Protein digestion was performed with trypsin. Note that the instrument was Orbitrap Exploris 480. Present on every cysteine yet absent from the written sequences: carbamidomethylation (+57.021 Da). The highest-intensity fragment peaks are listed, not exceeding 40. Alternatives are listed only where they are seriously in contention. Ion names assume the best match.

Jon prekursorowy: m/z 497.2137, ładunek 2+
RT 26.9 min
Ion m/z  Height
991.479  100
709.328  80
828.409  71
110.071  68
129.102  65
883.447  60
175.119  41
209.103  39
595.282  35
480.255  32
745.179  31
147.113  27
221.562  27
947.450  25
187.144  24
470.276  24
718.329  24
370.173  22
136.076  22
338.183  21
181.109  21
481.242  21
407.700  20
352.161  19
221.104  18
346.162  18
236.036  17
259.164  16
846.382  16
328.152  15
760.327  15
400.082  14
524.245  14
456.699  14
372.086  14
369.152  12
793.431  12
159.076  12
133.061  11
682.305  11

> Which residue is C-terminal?
Arginine (R)

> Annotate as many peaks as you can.
175.119 -> y1 +R, 338.183 -> y2 +Y, 524.245 -> y4 +GE, 595.282 -> y5 +A, 709.328 -> y6 +N, 846.382 -> y7 +H, 346.162 -> y6-H2O^2, 221.104 -> b2-CH4SO, 110.071 -> imm H, 136.076 -> imm Y

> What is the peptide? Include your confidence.
M(ox)HNAGEYR
Confidence: 99%
Competing matches: none found

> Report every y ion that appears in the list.
y1, y2, y4, y5, y6 and y7.

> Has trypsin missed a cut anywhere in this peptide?
Zero.

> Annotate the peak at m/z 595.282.
What appears at m/z 595.282 is y5, namely the last 5 residues (AGEYR), charge 1+.

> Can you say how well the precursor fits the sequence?
The calculated m/z comes out at 497.2140, for an error of -0.6 ppm.